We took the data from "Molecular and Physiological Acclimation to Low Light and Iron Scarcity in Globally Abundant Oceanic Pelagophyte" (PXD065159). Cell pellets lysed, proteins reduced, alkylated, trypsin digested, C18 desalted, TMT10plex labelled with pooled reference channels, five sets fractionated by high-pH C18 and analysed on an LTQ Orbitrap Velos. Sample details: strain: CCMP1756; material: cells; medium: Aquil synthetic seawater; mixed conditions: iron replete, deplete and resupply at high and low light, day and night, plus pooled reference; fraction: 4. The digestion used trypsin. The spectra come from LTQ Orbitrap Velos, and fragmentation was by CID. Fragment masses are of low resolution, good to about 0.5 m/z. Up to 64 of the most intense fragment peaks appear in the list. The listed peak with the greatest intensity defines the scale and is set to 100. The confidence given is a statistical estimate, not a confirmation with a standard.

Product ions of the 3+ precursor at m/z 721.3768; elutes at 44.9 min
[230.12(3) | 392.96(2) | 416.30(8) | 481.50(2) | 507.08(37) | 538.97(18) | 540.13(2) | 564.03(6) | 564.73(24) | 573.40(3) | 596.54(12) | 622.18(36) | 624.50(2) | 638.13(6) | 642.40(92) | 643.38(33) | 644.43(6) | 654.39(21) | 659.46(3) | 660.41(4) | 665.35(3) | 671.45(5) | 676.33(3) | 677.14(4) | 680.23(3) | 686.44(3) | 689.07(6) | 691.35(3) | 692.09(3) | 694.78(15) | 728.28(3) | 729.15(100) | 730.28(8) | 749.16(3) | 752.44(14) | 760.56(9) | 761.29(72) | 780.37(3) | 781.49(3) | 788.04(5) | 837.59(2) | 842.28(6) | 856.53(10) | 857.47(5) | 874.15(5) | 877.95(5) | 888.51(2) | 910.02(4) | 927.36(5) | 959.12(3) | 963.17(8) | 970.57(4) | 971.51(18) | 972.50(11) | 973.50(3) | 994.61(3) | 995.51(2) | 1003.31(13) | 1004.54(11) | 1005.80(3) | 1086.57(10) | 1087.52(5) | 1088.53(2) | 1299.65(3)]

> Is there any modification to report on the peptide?
Yes; a TMT 6/10/11-plex tag on the N-terminus, oxidation on M2 and a TMT 6/10/11-plex tag on K3.

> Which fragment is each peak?
mz,ion
642.40,y6
761.29,b9++
643.38,y6 isotope
538.97,b5++
971.51,y9
694.78,b8-H2O++ or b8-NH3++
596.54,b6++
972.50,y9 isotope
1086.57,y10
856.53,y8
416.30,y4
874.15,b11++
1087.52,y10 isotope
857.47,y8 isotope
994.61,b14++
959.12,b13++
481.50,b4++

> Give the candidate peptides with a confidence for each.
[TMT6plex]-NM[Oxidation]K[TMT6plex]LDDDVDPEAVAR
Reliability: very high

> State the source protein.
Cell division cycle protein 48 (PECAL_2P16270, A0A8J2WV58), residues 377 to 391 (not unique: other genes encoding it, 1).

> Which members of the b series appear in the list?
b4, b5, b6, b9, b11, b13 and b14.

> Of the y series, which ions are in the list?
y4, y6, y8, y9 and y10.